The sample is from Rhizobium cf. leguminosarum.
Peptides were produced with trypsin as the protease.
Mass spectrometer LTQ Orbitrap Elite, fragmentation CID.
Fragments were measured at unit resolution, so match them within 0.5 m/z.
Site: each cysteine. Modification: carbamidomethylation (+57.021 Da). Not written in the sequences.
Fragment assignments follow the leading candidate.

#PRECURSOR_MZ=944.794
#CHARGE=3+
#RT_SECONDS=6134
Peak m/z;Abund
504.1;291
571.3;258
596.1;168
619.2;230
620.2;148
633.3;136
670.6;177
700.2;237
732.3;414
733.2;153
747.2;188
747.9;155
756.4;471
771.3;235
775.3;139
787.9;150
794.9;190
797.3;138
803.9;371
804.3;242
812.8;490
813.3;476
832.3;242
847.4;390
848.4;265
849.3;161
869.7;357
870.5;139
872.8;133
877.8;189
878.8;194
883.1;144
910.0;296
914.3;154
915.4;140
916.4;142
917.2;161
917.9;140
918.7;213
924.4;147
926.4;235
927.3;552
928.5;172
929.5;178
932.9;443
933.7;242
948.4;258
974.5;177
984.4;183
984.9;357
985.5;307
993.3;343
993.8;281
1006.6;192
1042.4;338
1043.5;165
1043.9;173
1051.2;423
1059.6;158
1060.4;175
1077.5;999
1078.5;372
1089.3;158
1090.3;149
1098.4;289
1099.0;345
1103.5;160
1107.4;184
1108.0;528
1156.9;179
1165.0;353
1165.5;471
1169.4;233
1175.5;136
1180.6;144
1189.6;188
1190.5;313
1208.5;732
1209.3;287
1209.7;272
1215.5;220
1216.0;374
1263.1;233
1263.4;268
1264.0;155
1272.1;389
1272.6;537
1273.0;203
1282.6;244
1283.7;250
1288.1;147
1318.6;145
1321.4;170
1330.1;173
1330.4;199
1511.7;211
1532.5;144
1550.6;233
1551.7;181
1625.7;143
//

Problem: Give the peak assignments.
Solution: {"y5+": 619.2, "y6+": 732.3, "y7+": 847.4, "y8+": 948.4, "y9+": 1077.5, "y10+": 1208.5, "y11+": 1321.4, "y14+": 1550.6, "y15++": 832.3, "y22++": 1189.6, "b10+": 1006.6, "b11+": 1169.4, "b12+": 1282.6, "b13++": 670.6, "b15+": 1511.7, "b15++": 756.4, "b16++": 812.8, "b17++": 878.8, "b19++": 993.8, "b20++": 1051.2, "b21++": 1108.0, "b22++": 1165.5, "b23++": 1216.0, "b24++": 1272.6, "y9-NH3+": 1060.4, "b16-H2O++": 803.9, "y4+ or b10++": 504.1, "y6+ iso1": 733.2, "y9+ iso1": 1078.5, "y10+ iso1": 1209.3, "y14+ iso1": 1551.7}

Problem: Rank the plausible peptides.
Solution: LDILHANAGTYIGGDLMETDLDTIDR [99%]

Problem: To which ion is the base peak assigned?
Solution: m/z 1077.5 represents y9+, namely the last 9 residues (ETDLDTIDR), charge 1+.

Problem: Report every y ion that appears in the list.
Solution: y5, y6, y7, y8, y9, y10, y11, y14, y15 and y22.

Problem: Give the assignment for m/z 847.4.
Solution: m/z 847.4 represents y7+, namely the last 7 residues (DLDTIDR), charge 1+.

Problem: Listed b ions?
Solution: b10, b11, b12, b13, b15, b16, b17, b19, b20, b21, b22, b23 and b24.